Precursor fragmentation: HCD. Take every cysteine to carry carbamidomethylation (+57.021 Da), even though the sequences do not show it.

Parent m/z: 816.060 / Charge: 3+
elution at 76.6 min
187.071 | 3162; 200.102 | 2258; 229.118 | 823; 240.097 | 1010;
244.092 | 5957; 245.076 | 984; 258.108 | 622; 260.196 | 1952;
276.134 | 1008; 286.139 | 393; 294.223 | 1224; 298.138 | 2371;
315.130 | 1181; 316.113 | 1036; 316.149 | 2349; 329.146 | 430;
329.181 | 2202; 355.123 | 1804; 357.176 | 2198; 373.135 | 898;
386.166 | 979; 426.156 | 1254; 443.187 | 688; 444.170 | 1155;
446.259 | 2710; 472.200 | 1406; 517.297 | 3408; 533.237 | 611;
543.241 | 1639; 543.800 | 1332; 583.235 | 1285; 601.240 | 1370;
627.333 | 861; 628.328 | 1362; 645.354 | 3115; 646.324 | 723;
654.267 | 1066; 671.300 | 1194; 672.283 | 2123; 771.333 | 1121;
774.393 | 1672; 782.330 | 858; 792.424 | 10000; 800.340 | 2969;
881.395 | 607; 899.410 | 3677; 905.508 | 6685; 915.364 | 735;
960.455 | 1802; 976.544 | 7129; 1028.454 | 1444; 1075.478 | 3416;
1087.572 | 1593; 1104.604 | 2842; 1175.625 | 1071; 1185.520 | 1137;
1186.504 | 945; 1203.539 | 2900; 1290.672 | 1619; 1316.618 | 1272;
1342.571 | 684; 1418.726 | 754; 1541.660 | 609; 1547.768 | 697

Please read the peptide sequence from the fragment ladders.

Charge 3+ and m/z 816.060 put the neutral mass of the precursor at 2445.158 Da.

Start at 19.018 (water plus a proton) and follow the y series from the C-terminus:
y2 260.196: +241.178 = possibly K + L/I
y? 446.259: +186.063 = possibly W, or A + D, or E + G
y? 517.297: +71.038 = A
y? 645.354: +128.057 = Q
y? 792.424: +147.070 = F
y? 905.508: +113.084 = L/I
y? 976.544: +71.036 = A
y? 1104.604: +128.060 = Q
y? 1290.672: +186.068 = possibly W, or A + D, or E + G
y? 1418.726: +128.054 = Q
y? 1547.768: +129.042 = E
Subtracting the last y ion from MH+: 898.40 = a gap, left open

b series, N-terminal end first, starting from the mass of a proton (1.007):
b? 187.071: +186.064 = possibly W, or A + D, or E + G
b? 244.092: +57.021 = G
b? 357.176: +113.084 = L/I
b? 472.200: +115.024 = D
b? 601.240: +129.040 = E
b? 672.283: +71.043 = A
b? 800.340: +128.057 = Q
b? 899.410: +99.070 = V
b? 1028.454: +129.044 = E
b? 1342.571: +314.117 = a gap, left open
b? 1541.660: +199.089 = possibly A + Q

Result: {186.064}GLDEAQVEQ{186.068}QALFQA{186.063}{241.178}, incomplete where a mass is shown. Any L could be I.

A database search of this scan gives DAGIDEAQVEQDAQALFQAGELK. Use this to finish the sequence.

186.064 = DA (calculated 186.064)
186.068 = DA (calculated 186.064)
186.063 = GE (calculated 186.064)
241.178 = LK (calculated 241.179)
Calculated mass 2445.166 Da; observed 2445.158 Da.

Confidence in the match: 99%
Annotation:
ion	m/z
y2	260.196
y4	446.259
y5	517.297
y6	645.354
y7	792.424
y8	905.508
y9	976.544
y10	1104.604
y12	1290.672
y13	1418.726
y14	1547.768
y14^2+	774.393
b2	187.071
b3	244.092
b4	357.176
b5	472.200
b6	601.240
b7	672.283
b8	800.340
b9	899.410
b10	1028.454
b13	1342.571
b15	1541.660
y6-NH3	628.328
y10-NH3	1087.572
y10-H2O^2+	543.800
b6-H2O	583.235
b7-H2O	654.267
b8-H2O	782.330
b9-H2O	881.395
a4	329.181
int AQ	200.102
int ID	229.118
int EQ-H2O	240.097
int DE	245.076
int EQ	258.108
int FQ	276.134
int GID	286.139
int QDA	315.130
int DEA	316.113
int EAQ	329.146
int EQD-H2O	355.123
int EQD	373.135
int DAQA	386.166
int QDAQ	443.187
int DEAQ	444.170